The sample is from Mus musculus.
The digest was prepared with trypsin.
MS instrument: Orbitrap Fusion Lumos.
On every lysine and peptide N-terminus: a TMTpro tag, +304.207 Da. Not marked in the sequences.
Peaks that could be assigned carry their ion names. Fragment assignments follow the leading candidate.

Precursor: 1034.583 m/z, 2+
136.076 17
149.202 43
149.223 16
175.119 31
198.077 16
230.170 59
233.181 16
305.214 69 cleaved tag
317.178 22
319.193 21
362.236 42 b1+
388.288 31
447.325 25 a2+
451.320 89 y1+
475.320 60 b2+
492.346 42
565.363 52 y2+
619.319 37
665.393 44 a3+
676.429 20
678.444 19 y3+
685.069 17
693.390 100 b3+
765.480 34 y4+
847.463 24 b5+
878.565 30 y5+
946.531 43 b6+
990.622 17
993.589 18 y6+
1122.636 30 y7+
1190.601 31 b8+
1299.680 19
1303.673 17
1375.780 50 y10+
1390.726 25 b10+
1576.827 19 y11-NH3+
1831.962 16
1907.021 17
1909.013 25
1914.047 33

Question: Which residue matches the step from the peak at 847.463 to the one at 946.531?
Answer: The peaks are 99.068 apart, matching valine (V) with residue mass 99.068.

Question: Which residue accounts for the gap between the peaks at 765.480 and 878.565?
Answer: Peak-to-peak difference 113.085; matches leucine or isoleucine (L/I), residue mass 113.084.

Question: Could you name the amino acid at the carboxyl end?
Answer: Lysine, written K.

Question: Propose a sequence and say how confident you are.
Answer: GLW[+31.9898]PGVEDLSLNK (confidence 90%)